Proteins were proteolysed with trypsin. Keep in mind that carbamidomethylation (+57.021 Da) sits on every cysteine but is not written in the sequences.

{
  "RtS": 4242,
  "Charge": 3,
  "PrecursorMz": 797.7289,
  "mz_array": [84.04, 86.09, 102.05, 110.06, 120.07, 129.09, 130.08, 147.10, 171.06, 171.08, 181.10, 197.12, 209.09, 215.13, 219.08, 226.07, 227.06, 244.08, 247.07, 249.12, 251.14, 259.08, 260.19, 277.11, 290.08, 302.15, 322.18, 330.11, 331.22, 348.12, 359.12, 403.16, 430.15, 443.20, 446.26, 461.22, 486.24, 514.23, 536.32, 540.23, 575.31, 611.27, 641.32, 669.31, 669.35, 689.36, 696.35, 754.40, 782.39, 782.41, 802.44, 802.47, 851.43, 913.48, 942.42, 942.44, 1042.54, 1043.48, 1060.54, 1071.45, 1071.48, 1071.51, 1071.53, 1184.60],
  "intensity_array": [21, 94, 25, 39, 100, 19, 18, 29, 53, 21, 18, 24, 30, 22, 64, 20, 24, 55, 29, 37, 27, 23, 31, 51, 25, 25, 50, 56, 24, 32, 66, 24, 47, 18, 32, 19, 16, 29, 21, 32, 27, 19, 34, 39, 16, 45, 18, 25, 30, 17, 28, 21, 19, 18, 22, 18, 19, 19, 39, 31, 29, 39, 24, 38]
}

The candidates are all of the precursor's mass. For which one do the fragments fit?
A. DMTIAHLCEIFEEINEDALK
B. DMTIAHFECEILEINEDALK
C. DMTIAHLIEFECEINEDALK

A
Totals of matched b and y ions: 14 for A, 10 for B and 11 for C.

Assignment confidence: high
Assignments: int(NED) = 359.12 | a2+ = 219.08 | b3-H2O+ = 330.11 | int(IAH) = 322.18 | y6+ = 689.36 | b6+ = 669.31 | y9+ = 1060.54 | y4+ = 446.26 | b3+ = 348.12 | int(HLCE) = 540.23 | y2+ = 260.19 | b9+ = 1071.45 | b7+ = 782.39 | b2+ = 247.07 | b5-H2O+ = 514.23 | y7+ = 802.44 | y5+ = 575.31 | a7+ = 754.40 | int(LCE) = 403.16 | y3+ = 331.22 | b8+ = 942.42 | y9-H2O+ = 1042.54 | b4+ = 461.22 | y9-NH3+ = 1043.48 | b4-H2O+ = 443.20 | y8-H2O+ = 913.48